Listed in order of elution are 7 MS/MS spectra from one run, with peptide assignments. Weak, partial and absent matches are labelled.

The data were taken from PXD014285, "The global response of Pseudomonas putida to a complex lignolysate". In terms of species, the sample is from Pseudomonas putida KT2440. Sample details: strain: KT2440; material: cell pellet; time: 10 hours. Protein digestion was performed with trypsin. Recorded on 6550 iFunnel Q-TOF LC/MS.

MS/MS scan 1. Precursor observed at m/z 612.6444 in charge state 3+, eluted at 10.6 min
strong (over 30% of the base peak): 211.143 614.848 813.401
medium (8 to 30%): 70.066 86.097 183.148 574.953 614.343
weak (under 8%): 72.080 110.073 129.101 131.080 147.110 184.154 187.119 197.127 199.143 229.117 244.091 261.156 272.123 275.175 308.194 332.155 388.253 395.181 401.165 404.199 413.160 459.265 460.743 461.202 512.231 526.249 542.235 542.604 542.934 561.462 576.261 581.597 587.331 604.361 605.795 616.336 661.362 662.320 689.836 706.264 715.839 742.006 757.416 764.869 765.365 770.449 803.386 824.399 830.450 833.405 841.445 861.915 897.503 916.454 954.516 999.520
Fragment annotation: 147.11 = y1 +K, 261.16 = y3 +GG, 131.08 = y3^2+, 459.27 = y5 +PT, 803.39 = y8 +DTQ, 764.87 = y15^2+, 813.40 = y16^2+ +P, 542.60 = y16^3+, 861.92 = y17^2+ +P, 574.95 = y17^3+, 211.14 = b2 +LP, 308.19 = b3 +P, 460.74 = b9^2+, 129.10 = y1-H2O, 183.15 = a2, 197.13 = internal-PV, 229.12 = internal-ID, 70.07 = Imm-P, 72.08 = Imm-V, 86.10 = Imm-L/I, 110.07 = Imm-H, 542.93 = y16^3+ isotope
Top candidate: LPPVMTGSHIDTQPTGGK 90%

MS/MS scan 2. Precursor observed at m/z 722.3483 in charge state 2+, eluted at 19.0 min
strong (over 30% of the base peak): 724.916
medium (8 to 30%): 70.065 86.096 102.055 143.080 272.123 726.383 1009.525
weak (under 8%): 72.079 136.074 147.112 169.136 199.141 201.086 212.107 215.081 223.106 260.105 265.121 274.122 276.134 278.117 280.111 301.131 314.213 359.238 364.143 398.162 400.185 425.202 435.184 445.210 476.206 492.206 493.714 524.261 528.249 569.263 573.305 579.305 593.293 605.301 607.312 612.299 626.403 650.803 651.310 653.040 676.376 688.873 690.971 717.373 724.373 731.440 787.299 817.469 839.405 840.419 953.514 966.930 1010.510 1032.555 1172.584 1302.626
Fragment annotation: 147.11 = y1 +K, 425.20 = y3 +YD, 839.41 = y7, 1009.53 = y9 +GL, 1172.58 = y10 +Y, 651.31 = y11^2+ +E, 143.08 = b2 +AA, 272.12 = b3 +E, 435.18 = b4 +Y, 492.21 = b5 +G, 605.30 = b6 +L, 593.29 = y5-H2O, 72.08 = Imm-V, 86.10 = Imm-L/I, 102.06 = Imm-E, 136.07 = Imm-Y
Top candidate: AAEYGLIDSVYDK 99%

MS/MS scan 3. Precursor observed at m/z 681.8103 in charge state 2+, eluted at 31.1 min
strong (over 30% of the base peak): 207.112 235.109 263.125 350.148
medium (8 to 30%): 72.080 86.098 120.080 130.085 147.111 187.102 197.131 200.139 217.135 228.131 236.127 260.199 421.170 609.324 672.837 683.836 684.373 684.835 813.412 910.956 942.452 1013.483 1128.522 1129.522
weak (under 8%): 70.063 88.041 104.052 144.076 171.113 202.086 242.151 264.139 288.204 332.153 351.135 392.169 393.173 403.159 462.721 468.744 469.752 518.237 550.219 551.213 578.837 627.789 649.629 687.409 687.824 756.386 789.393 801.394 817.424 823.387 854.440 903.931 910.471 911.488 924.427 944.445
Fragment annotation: 147.11 = y1 +K, 260.20 = y2 +L, 609.32 = y5 +ADY, 756.39 = y6 +F, 813.41 = y7 +G, 942.45 = y8 +E, 1013.48 = y9 +A, 1128.52 = y10 +D, 235.11 = b2 +SF, 421.17 = b4 +DA, 550.22 = b5 +E, 130.09 = y1-NH3, 462.72 = y8-H2O^2+, 403.16 = b4-H2O, 207.11 = a2, 393.17 = a4, 86.10 = Imm-L/I, 120.08 = Imm-F, 1129.52 = y10 isotope
Top candidate: SFDAEGFADYLK 99%

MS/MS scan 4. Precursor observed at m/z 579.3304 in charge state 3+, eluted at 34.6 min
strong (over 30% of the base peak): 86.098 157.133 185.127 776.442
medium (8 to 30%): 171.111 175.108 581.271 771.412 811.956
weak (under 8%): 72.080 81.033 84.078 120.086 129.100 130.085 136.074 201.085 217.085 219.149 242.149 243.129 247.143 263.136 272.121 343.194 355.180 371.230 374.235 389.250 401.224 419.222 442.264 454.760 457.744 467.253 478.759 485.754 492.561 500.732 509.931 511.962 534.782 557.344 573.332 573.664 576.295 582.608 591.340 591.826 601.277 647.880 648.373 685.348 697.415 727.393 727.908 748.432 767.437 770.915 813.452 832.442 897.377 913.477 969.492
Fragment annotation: 374.24 = y3 +QVK, 832.44 = y7, 969.49 = y8 +H, 534.78 = y9^2+ +V, 591.34 = y10^2+ +L, 647.88 = y11^2+ +L, 697.42 = y12^2+ +V, 776.44 = y14^2+ +GT, 811.96 = y15^2+ +A, 185.13 = b2 +LA, 242.15 = b3 +G, 343.19 = b4 +T, 442.26 = b5 +V, 130.09 = y1-NH3, 767.44 = y14-H2O^2+, 157.13 = a2, 573.33 = precursor-H2O^3+, 573.66 = precursor-NH3^3+, 371.23 = internal-GTVL, 72.08 = Imm-V, 86.10 = Imm-L/I
Top candidate: LAGTVLLVHETLDQVK 99%

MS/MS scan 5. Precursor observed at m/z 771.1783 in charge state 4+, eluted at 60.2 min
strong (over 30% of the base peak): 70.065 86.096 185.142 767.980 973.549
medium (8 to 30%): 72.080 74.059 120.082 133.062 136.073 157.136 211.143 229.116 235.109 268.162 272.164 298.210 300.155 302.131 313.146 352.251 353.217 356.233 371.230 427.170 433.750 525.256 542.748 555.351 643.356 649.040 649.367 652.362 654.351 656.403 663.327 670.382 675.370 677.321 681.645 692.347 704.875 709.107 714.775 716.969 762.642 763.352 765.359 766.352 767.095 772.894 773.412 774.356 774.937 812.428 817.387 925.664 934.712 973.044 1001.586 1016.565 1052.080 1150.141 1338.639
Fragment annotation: 74.06 = y1^2+ +K, 973.04 = y18^2+, 1016.57 = y19^2+ +S, 1052.08 = y20^2+ +A, 1150.14 = y22^2+ +PV, 767.10 = y22^3+, 298.21 = b3 +AIL, 555.35 = b6 +SVA, 157.14 = a2, 300.16 = internal-AVE, 353.22 = internal-ELK-H2O, 371.23 = internal-ELK, 70.07 = Imm-P, 72.08 = Imm-V, 86.10 = Imm-L/I, 973.55 = y18^2+ isotope
Top candidate: AILSVAVEPVASPLISQTLAGEELKPSPHK 60% or something else 40%

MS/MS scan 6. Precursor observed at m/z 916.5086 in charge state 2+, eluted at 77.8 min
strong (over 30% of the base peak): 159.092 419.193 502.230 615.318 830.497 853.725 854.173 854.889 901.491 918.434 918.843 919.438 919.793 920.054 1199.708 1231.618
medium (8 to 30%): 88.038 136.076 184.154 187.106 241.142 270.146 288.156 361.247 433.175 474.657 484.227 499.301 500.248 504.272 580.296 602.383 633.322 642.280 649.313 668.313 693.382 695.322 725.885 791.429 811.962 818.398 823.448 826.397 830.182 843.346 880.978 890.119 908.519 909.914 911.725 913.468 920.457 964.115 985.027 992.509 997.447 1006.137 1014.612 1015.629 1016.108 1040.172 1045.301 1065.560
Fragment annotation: 361.25 = y3 +TLK, 602.38 = y6 +LGA, 830.50 = y8 +EV, 1014.61 = y10 +LA, 1199.71 = y12 +GQ, 823.45 = y16^2+, 187.11 = b2 +SV, 288.16 = b3 +T, 419.19 = b4 +M, 633.32 = b6 +TL, 818.40 = b8 +GQ, 499.30 = y10-NH3^2+, 270.15 = b3-H2O, 502.23 = b5-H2O, 615.32 = b6-H2O, 913.47 = b9-H2O
Top candidate: SVTMTLGQLAEVLGATLK 90%

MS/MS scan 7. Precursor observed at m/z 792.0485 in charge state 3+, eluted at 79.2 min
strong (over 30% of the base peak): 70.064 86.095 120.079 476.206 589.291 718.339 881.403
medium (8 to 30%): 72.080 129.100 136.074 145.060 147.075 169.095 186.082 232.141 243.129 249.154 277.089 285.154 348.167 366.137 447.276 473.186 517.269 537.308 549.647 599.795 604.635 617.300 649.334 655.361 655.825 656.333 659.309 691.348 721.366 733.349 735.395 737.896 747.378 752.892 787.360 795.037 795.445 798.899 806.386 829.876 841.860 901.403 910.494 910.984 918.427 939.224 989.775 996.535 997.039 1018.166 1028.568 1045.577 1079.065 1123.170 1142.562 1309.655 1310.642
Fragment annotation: 232.14 = y2 +GR, 476.21 = y4 +ED, 589.29 = y5 +L, 718.34 = y6 +E, 881.40 = y7 +Y, 1309.66 = y11, 145.06 = b2 +SG, 733.35 = b7, 918.43 = b9 +AN, 787.36 = b8-NH3, 901.40 = b9-NH3, 169.10 = internal-PA, 70.06 = Imm-P, 86.10 = Imm-L/I, 120.08 = Imm-F, 136.07 = Imm-Y
Top candidate: SGAEQLFANFPAFLYELEDGR 90%